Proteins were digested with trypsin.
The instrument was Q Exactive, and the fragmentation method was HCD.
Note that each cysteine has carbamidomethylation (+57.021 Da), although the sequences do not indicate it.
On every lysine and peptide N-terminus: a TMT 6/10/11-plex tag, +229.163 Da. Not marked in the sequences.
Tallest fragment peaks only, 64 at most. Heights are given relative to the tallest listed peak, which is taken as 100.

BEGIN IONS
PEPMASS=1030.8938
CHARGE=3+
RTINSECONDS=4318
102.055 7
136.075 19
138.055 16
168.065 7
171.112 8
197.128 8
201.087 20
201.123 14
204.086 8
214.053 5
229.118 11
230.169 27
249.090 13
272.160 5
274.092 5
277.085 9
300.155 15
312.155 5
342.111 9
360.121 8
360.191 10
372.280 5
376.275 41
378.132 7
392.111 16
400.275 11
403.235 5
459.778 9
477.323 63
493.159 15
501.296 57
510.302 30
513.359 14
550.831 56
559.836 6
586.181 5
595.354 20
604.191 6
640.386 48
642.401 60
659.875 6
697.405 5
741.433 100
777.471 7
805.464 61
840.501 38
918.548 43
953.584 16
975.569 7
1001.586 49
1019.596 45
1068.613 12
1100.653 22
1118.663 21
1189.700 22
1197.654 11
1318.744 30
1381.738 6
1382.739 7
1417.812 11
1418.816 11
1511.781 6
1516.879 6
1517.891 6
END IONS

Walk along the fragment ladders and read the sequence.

Precursor m/z 1030.8938, charge 3+, neutral mass 3089.660 Da.

The y ladder begins at 19.018 (water plus a proton) and is read from the C-terminus:
y1 376.275: +357.257 = K(+229.16)
y2 477.323: +101.048 = T
y3 640.386: +163.063 = Y
y4 741.433: +101.047 = T
y5 840.501: +99.068 = V
y6 953.584: +113.083 = L/I
y7 1068.613: +115.029 = D
y8 1197.654: +129.041 = E
From the end of the y ladder to the whole peptide (MH+): 1893.01 = a stretch that the mass alone does not identify

The b series goes from the N-terminus, and its starting value is a proton (1.007):
b2 400.275: +399.268 = tentatively A + V, or G + L/I, after taking off the terminal +229.16, order unknown
b3 513.359: +113.084 = L/I
b4 642.401: +129.042 = E
b5 805.464: +163.063 = Y
b6 918.548: +113.084 = L/I
b7 1019.596: +101.048 = T
b8 1118.663: +99.067 = V
b9 1189.700: +71.037 = A
b10 1318.744: +129.044 = E
b11 1417.812: +99.068 = V
b12 1516.879: +99.067 = V

b 1516.879 plus y 1197.654 differs from the neutral mass plus two protons by 377.14 = a stretch that the mass alone does not identify

These steps get as far as [gap 399.268]LEYLTVAEVV[gap 377.14]EDLVTYTK, leaving the gaps open. Read L as L or I.

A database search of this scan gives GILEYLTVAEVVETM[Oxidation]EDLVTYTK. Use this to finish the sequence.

399.268 Da is [TMT6plex]-GI, whose residues add up to 399.268.
377.14 Da is ETM[Oxidation], whose residues add up to 377.126.
Peptide mass: 3089.650 Da (calculated).

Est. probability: 99%
Peak assignments: 376.28 y1; 477.32 y2; 640.39 y3; 741.43 y4; 840.50 y5; 953.58 y6; 1068.61 y7; 1197.65 y8; 400.28 b2; 513.36 b3; 642.40 b4; 805.46 b5; 918.55 b6; 1019.60 b7; 1118.66 b8; 1189.70 b9; 1318.74 b10; 1417.81 b11; 1516.88 b12; 1381.74 y10-CH4SO; 1001.59 b7-H2O; 1100.65 b8-H2O; 372.28 a2; 777.47 a5; 171.11 int(VA); 201.09 int(AE); 201.12 int(TV); 229.12 int(EV); 249.09 int(TM[Oxidation]); 272.16 int(TVA); 277.09 int(M[Oxidation]E); 300.16 int(VAE); 360.12 int(ETM[Oxidation]-H2O); 378.13 int(ETM[Oxidation]); 392.11 int(M[Oxidation]ED); 493.16 int(TM[Oxidation]ED); 102.06 imm(E); 136.08 imm(Y); 230.17 intact tag; 1382.74 y10-CH4SO M+1; 1418.82 b11 M+1; 1517.89 b12 M+1